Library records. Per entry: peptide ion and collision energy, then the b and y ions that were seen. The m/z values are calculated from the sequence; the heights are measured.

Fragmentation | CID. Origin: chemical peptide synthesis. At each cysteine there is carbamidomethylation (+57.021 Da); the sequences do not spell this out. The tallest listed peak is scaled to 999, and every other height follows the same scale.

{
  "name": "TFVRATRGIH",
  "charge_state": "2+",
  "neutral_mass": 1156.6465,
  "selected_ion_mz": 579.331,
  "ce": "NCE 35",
  "peak_list": [[249.123,188,"b(2)"],[269.161,37,"y(2)"],[288.169,27,"b(5)^2+"],[292.169,17,"y(5)^2+"],[326.182,179,"y(3)"],[348.192,53,"b(3)"],[405.738,85,"y(7)^2+"],[416.743,362,"b(7)^2+"],[445.254,308,"b(8)^2+"],[455.272,270,"y(8)^2+"],[482.283,138,"y(4)"],[501.796,999,"b(9)^2+"],[504.293,432,"b(4)"],[528.807,165,"y(9)^2+"],[583.331,6,"y(5)"],[654.368,569,"y(6)"],[676.378,59,"b(6)"],[810.469,50,"y(7)"],[832.479,246,"b(7)"],[889.500,9,"b(8)"],[909.538,17,"y(8)"],[1002.584,281,"b(9)"]]
}

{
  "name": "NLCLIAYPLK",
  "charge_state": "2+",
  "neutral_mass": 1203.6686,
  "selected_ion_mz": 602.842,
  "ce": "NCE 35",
  "peak_list": [[228.134,192,"b(2)"],[260.197,18,"y(2)"],[296.179,13,"y(5)^2+"],[357.250,773,"y(3)"],[388.165,249,"b(3)"],[409.263,41,"y(7)^2+"],[489.278,400,"y(8)^2+"],[501.249,454,"b(4)"],[520.313,999,"y(4)"],[545.820,98,"y(9)^2+"],[591.350,833,"y(5)"],[614.333,335,"b(5)"],[685.370,734,"b(6)"],[704.434,684,"y(6)"],[817.518,544,"y(7)"],[848.433,662,"b(7)"],[945.486,43,"b(8)"],[977.549,904,"y(8)"],[1058.570,146,"b(9)"]]
}

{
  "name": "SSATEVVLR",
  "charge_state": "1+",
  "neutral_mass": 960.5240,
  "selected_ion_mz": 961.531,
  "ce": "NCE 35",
  "peak_list": [[288.203,28,"y(2)"],[347.156,24,"b(4)"],[387.271,84,"y(3)"],[476.199,110,"b(5)"],[486.340,999,"y(4)"],[575.267,255,"b(6)"],[615.382,90,"y(5)"],[674.336,144,"b(7)"],[716.430,71,"y(6)"],[787.420,260,"b(8)"],[787.467,260,"y(7)"],[874.499,47,"y(8)"]]
}

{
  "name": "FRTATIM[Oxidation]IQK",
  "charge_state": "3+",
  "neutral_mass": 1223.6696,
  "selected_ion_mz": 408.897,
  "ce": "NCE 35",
  "peak_list": [[138.089,4,"y(2)^2+"],[147.113,169,"y(1)"],[194.631,9,"y(3)^2+"],[203.116,3,"b(3)^2+"],[238.634,19,"b(4)^2+"],[268.149,153,"y(4)^2+"],[275.171,130,"y(2)"],[289.158,82,"b(5)^2+"],[304.177,35,"b(2)"],[324.691,160,"y(5)^2+"],[345.700,238,"b(6)^2+"],[375.215,50,"y(6)^2+"],[388.255,810,"y(3)"],[410.733,523,"y(7)^2+"],[419.218,91,"b(7)^2+"],[461.257,16,"y(8)^2+"],[475.760,144,"b(8)^2+"],[476.262,110,"b(4)"],[535.291,999,"y(4)"],[539.789,290,"b(9)^2+"],[577.309,166,"b(5)"],[648.375,74,"y(5)"],[690.393,65,"b(6)"],[749.423,16,"y(6)"],[820.460,19,"y(7)"],[837.429,25,"b(7)"],[950.513,2,"b(8)"]]
}

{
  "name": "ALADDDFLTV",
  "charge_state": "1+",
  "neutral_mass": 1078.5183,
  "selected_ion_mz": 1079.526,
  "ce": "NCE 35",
  "peak_list": [[332.218,30,"y(3)"],[371.193,28,"b(4)"],[479.286,8,"y(4)"],[486.219,84,"b(5)"],[594.313,8,"y(5)"],[601.246,116,"b(6)"],[709.340,12,"y(6)"],[748.315,509,"b(7)"],[824.367,19,"y(7)"],[861.399,999,"b(8)"],[895.404,65,"y(8)"],[962.447,883,"b(9)"],[1008.488,3,"y(9)"]]
}

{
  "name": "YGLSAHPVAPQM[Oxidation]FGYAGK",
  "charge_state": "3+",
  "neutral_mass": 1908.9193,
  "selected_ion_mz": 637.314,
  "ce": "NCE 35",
  "peak_list": [[204.134,10,"y(2)"],[219.621,1,"y(4)^2+"],[221.092,49,"b(2)"],[248.132,1,"y(5)^2+"],[275.171,12,"y(3)"],[321.666,2,"y(6)^2+"],[334.176,26,"b(3)"],[363.682,10,"b(7)^2+"],[395.184,18,"y(7)^2+"],[413.216,15,"b(8)^2+"],[421.208,13,"b(4)"],[438.235,13,"y(4)"],[448.735,53,"b(9)^2+"],[459.213,6,"y(8)^2+"],[492.245,10,"b(5)"],[495.256,50,"y(5)"],[497.261,14,"b(10)^2+"],[507.739,999,"y(9)^2+"],[543.258,139,"y(10)^2+"],[561.291,92,"b(11)^2+"],[592.792,5,"y(11)^2+"],[629.304,58,"b(6)"],[641.318,7,"y(12)^2+"],[642.325,49,"y(6)"],[708.342,48,"b(13)^2+"],[709.848,45,"y(13)^2+"],[726.357,7,"b(7)"],[736.853,24,"b(14)^2+"],[745.366,133,"y(14)^2+"],[788.882,687,"y(15)^2+"],[789.360,687,"y(7)"],[818.385,21,"b(15)^2+"],[825.425,57,"b(8)"],[845.424,372,"y(16)^2+"],[853.903,48,"b(16)^2+"],[873.935,323,"y(17)^2+"],[882.414,18,"b(17)^2+"],[896.462,469,"b(9)"],[917.419,20,"y(8)"],[993.515,4,"b(10)"],[1014.471,75,"y(9)"],[1085.508,26,"y(10)"],[1121.574,12,"b(11)"],[1184.577,1,"y(11)"],[1268.609,1,"b(12)"],[1281.630,14,"y(12)"],[1415.678,1,"b(13)"],[1472.699,1,"b(14)"]]
}

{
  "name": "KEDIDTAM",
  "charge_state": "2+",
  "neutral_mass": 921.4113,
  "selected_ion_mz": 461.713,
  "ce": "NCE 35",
  "peak_list": [[150.058,233,"y(1)"],[221.095,70,"y(2)"],[258.145,7,"b(2)"],[301.145,2,"b(5)^2+"],[322.143,40,"y(3)"],[351.669,14,"b(6)^2+"],[373.172,32,"b(3)"],[387.187,95,"b(7)^2+"],[437.170,110,"y(4)"],[486.256,146,"b(4)"],[550.254,17,"y(5)"],[601.283,75,"b(5)"],[665.281,17,"y(6)"],[702.330,158,"b(6)"],[773.368,999,"b(7)"],[794.324,4,"y(7)"]]
}